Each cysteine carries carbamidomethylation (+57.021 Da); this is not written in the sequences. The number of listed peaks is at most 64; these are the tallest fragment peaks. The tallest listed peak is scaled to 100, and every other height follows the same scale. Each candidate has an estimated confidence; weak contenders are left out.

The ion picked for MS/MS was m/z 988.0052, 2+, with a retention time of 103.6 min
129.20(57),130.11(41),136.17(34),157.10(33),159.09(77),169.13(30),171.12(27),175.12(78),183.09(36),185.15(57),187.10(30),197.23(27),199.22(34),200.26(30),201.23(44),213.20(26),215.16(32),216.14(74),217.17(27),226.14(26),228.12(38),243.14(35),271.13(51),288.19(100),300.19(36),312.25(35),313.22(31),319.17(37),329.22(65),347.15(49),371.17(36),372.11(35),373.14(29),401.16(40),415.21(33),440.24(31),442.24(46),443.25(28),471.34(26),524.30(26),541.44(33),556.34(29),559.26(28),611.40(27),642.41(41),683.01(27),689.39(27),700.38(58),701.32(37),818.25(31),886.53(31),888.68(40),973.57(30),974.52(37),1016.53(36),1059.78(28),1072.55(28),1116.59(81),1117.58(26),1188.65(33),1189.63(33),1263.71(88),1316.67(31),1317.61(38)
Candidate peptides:
1) AGVQWGLFGGAIENLGTER (0.98)
Mods: none
Calculated monoisotopic mass: 1973.9959 Da
Cleavages seen: 7 of 18
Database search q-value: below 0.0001
Protein match: acyl-CoA oxidase (MSMEG_4474, A0R0Q9)
Neutral mass: 1973.996 Da
Order not fixed by the main ion series: A1-G2, Q4-L7, A11-E13, N14-E18
Annotation: 129.20 = b2, 157.10 = y1-H2O, 159.09 = imm(W), 175.12 = y1, 228.12 = b3, 524.30 = b5-H2O, 559.26 = y11 2+, 689.39 = y6, 973.57 = b10, 1116.59 = y11, 1117.58 = y11 M+1, 1263.71 = y12

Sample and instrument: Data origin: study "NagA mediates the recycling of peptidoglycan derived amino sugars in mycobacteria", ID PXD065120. Species: Mycolicibacterium smegmatis. Experimental condition: material: whole cells; medium: Middlebrook 7H9; time: mid-exponential phase (OD600 0.8); genotype: nagA deletion mutant. The proteins underwent trypsin digestion. Acquired on Orbitrap Fusion. Fragment masses are of low resolution, good to about 0.5 m/z.